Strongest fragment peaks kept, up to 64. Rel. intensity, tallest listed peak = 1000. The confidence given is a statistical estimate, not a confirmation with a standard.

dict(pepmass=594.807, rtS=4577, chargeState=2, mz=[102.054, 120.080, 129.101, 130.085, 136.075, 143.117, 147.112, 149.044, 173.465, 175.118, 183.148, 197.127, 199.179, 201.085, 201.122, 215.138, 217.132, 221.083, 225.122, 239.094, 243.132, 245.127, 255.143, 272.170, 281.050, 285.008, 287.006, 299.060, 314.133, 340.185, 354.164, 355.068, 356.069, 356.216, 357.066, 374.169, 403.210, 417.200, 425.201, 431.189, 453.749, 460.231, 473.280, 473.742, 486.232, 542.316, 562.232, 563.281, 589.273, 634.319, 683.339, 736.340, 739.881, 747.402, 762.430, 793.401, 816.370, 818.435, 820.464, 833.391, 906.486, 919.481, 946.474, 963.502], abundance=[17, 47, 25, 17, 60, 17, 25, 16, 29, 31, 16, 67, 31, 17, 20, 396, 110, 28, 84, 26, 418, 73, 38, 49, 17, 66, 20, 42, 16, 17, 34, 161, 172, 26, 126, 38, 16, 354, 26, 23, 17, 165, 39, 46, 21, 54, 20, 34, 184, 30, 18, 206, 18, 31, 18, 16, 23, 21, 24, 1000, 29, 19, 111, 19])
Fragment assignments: {"175.118": "y1", "272.170": "y2", "403.210": "y3", "460.231": "y4", "589.273": "y5", "736.340": "y6", "833.391": "y7", "417.200": "y7++", "946.474": "y8", "473.742": "y8++", "243.132": "b2", "356.216": "b3", "255.143": "y2-NH3", "816.370": "y7-NH3", "225.122": "b2-H2O", "102.054": "a1", "215.138": "a2", "217.132": "int PF-CO", "245.127": "int PF", "374.169": "int PFE", "431.189": "int PFEG", "562.232": "int PFEGM", "120.080": "immonium F"}
Best match: ELLPFEGMPR - 99%
Theoretical neutral mass: 1187.6009 Da | Source protein: Amine oxidase (ROHU_015415, A0A498NNS7) | Protein positions: 164-173 | Organism: Labeo rohita | Neutral mass: 1187.599 Da | Stretches of unproven order: E1-L2

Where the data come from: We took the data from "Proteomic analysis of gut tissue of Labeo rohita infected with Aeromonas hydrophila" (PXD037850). The sample originates from Labeo rohita. Proteomic comparison of intestine tissue of Labeo rohita (rohu) infected with Aeromonas hydrophila versus PBS-injected controls, sampled 48 hours after challenge. Label-free discovery proteomics on four pooled samples per group, with targeted SRM validation. Sample details: material: intestine tissue; treatment: vehicle (PBS injection); time: 48 hours post infection. Enzymatic digestion was performed using trypsin. MS2 spectra: HCD, acquired on Orbitrap Fusion.